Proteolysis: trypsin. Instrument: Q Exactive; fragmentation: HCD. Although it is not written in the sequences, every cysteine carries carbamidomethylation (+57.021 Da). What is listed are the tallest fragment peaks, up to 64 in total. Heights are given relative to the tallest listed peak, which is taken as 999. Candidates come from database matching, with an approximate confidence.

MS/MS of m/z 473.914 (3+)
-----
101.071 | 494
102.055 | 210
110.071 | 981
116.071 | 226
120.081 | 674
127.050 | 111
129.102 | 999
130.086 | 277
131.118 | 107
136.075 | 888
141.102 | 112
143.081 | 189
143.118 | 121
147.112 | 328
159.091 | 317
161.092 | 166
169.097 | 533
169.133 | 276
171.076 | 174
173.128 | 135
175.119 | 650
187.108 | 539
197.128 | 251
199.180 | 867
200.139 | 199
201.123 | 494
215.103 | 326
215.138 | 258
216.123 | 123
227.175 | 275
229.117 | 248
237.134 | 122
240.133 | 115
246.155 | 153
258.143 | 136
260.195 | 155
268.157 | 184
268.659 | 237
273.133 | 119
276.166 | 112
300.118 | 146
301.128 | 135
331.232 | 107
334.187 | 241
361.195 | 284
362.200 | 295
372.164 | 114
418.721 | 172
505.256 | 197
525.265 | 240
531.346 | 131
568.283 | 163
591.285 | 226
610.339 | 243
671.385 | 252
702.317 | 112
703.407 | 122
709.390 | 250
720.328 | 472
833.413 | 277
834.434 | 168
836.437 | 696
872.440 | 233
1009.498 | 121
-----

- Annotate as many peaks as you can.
  101.071 [Imm-Q] | 110.071 [Imm-H] | 129.102 [y1-H2O] | 130.086 [y1-NH3] | 136.075 [Imm-Y] | 147.112 [y1] | 187.108 [a2] | 215.103 [b2] | 258.143 [y2-NH3] | 334.187 [PVH internal] | 362.200 [y3] | 372.164 [HYA internal] | 505.256 [y8^2+] | 525.265 [y4] | 568.283 [PVHYA internal] | 709.390 [y6] | 872.440 [y7] | 1009.498 [y8]

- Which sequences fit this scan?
  VDPVHYAIYSQK
Conf.: 99%
Lower-ranked matches: none